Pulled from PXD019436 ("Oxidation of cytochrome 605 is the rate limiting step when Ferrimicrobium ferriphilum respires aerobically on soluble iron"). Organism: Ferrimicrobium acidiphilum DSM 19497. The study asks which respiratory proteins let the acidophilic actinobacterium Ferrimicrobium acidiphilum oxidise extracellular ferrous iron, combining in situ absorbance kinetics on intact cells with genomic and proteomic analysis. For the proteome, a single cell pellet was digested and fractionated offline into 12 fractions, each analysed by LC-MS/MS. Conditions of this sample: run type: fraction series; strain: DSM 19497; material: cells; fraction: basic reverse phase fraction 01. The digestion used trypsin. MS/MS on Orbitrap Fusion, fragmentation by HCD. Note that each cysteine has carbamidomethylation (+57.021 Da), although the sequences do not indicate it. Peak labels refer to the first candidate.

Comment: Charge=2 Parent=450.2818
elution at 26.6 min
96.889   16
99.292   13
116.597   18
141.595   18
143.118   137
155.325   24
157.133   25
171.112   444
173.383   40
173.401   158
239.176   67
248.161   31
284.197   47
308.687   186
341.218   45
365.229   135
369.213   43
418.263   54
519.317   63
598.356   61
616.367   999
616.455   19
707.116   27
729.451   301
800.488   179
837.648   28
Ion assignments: y2+ (248.16), y4+ (418.26), y5+ (519.32), y6+ (616.37), y6++ (308.69), y7+ (729.45), y7++ (365.23), y8+ (800.49), b2+ (171.11), b3+ (284.20), y6-H2O+ (598.36), a2+ (143.12), LPTG internal (369.21)
Candidates: {"VALPTGLTK": "99%"}
Modified residues: none; Error: +0.3 ppm; Intensity explained: 84%; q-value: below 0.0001